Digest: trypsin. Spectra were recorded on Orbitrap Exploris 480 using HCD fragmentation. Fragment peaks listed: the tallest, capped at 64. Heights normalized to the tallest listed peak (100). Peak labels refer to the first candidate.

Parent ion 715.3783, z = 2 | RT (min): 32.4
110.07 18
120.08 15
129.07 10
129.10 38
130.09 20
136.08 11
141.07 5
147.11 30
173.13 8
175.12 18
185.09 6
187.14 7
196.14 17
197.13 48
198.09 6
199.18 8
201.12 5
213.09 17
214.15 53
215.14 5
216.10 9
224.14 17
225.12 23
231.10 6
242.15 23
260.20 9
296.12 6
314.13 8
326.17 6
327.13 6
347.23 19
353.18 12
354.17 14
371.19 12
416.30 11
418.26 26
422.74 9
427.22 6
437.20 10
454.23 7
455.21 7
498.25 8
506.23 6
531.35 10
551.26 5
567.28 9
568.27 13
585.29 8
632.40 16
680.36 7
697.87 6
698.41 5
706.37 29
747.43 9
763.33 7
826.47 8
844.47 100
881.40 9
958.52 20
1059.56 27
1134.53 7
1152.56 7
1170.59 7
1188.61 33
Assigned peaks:
m/z 147.11: y1
m/z 260.20: y2
m/z 347.23: y3
m/z 418.26: y4
m/z 531.35: y5
m/z 747.43: y7
m/z 844.47: y8
m/z 422.74: y8 2+
m/z 958.52: y9
m/z 1059.56: y10
m/z 1188.61: y11
m/z 242.15: b2
m/z 371.19: b3
m/z 129.10: y1-H2O
m/z 130.09: y1-NH3
m/z 1170.59: y11-H2O
m/z 224.14: b2-H2O
m/z 225.12: b2-NH3
m/z 353.18: b3-H2O
m/z 354.17: b3-NH3
m/z 454.23: b4-H2O
m/z 455.21: b4-NH3
m/z 568.27: b5-H2O
m/z 881.40: b8-H2O
m/z 1152.56: b11-H2O
m/z 214.15: a2
m/z 706.37: p-H2O 2+
m/z 173.13: int SI-CO
m/z 185.09: int PD-CO
m/z 187.14: int TI-CO
m/z 197.13: int TI-H2O
m/z 198.09: int TN-H2O
m/z 201.12: int SI
m/z 213.09: int PD
m/z 215.14: int TI
m/z 216.10: int TN
m/z 231.10: int ET
m/z 296.12: int PDT-H2O
m/z 314.13: int PDT
m/z 327.13: int NPD
m/z 427.22: int PDTI
m/z 498.25: int PDTIA
m/z 585.29: int PDTIAS
Likeliest peptide: QLETNPDTIASIK, probability 99%
Chemical formula: C61H104N16O23
Intensity explained: 78%
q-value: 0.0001
Observed mass: 1428.742 Da